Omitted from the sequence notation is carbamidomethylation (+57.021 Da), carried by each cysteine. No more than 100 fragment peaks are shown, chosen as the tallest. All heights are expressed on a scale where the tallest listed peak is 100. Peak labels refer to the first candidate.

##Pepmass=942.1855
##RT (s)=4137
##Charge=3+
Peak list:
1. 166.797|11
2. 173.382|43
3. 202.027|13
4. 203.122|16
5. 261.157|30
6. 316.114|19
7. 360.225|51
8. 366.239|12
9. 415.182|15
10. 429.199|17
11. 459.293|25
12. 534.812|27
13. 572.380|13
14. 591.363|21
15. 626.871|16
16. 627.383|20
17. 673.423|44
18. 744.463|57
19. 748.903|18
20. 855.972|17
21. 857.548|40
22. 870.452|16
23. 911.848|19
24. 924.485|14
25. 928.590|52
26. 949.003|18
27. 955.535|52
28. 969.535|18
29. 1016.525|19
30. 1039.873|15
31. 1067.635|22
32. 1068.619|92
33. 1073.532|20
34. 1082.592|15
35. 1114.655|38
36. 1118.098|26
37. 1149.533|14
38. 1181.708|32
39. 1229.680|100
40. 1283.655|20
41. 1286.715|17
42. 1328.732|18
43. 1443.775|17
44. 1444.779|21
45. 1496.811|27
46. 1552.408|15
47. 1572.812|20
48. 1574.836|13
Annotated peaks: 1229.680 is y12 | 1068.619 is b10 | 744.463 is y7 | 955.535 is b9 | 928.590 is y9 | 360.225 is y3 | 673.423 is y6 | 857.548 is y8 | 1114.655 is y11 | 1181.708 is b11 | 261.157 is y2 | 1496.811 is b14 | 534.812 is b10^2 | 1118.098 is b22-H2O^2 | 459.293 is y4 | 1444.779 is y14 isotope | 591.363 is b11^2 | 1572.812 is y15 | 316.114 is internal AED | 748.903 is b14^2 | 949.003 is b18^2 | 1328.732 is y13 | 429.199 is internal IAED | 1443.775 is y14 | 870.452 is y17-NH3^2 | 203.122 is a2 | 626.871 is b12^2 | 415.182 is internal AEDV | 572.380 is y5
ID: VMQ[+0.9840]SGKPLLIIAEDVDGEALATLVVNK
Reliability: likely, 80%
Observed mass: 2823.535 Da

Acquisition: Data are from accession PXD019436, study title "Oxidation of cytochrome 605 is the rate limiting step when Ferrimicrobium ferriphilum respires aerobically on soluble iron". Species: Ferrimicrobium acidiphilum DSM 19497. Sample details: strain: DSM 19497; material: cells. The proteins underwent trypsin digestion. The measurements used Orbitrap Fusion as the mass spectrometer and HCD for fragmentation.